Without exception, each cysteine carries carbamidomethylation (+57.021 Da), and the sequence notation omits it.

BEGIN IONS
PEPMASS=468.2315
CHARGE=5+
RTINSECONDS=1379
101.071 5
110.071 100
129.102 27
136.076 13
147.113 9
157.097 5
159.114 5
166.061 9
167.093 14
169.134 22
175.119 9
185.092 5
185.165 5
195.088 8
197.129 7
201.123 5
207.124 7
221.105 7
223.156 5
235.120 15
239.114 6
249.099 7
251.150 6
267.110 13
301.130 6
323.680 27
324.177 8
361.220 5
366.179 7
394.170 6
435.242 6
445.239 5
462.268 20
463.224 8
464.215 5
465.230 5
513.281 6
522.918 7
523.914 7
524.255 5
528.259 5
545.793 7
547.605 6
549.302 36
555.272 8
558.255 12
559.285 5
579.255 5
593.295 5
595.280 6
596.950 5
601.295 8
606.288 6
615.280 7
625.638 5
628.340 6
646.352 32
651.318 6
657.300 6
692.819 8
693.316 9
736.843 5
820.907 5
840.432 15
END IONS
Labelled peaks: immonium Q 101.071; immonium H 110.071; int(PS-CO) 157.097; int(HG-CO) 167.093; a2 169.134; y1 175.119; int(PS) 185.092; int(HG) 195.088; b2 197.129; int(TV) 201.123; int(HP-CO) 207.124; int(HI-CO) 223.156; int(HP) 235.120; int(EH-CO) 239.114; int(EH-H2O) 249.099; int(HI) 251.150; int(EH) 267.110; y6++ 323.680; y3 361.220; int(VEH) 366.179; y4-NH3 445.239; y4 462.268; b4 463.224; y10++ 545.793; y16+++ 547.605; y5 549.302; y17+++ 593.295; b17+++ 596.950; b12-H2O++ 615.280; y18+++ 625.638; y6-H2O 628.340; y6 646.352; b13++ 692.819; b13++ 13C 693.316; y16++ 820.907; y8 840.432
Assignment: PVEHPHGGGNHQHIGHPSTVSR - 99%
Modified residues: none; Formula: C99H149N37O30; Calculated monoisotopic mass: 2336.1271 Da; Error: -2.6 ppm; Matched intensity: 69%; Neutral mass: 2336.121 Da; Peptide ends: one end was not made by the enzyme

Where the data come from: Experimental condition: organism: Blastocrithidia nonstop; strain: p57; material: cells; extract: tryptic peptides (FASP). enzyme=trypsin. Fragmentation was carried out by HCD, with LTQ Orbitrap Elite as the instrument.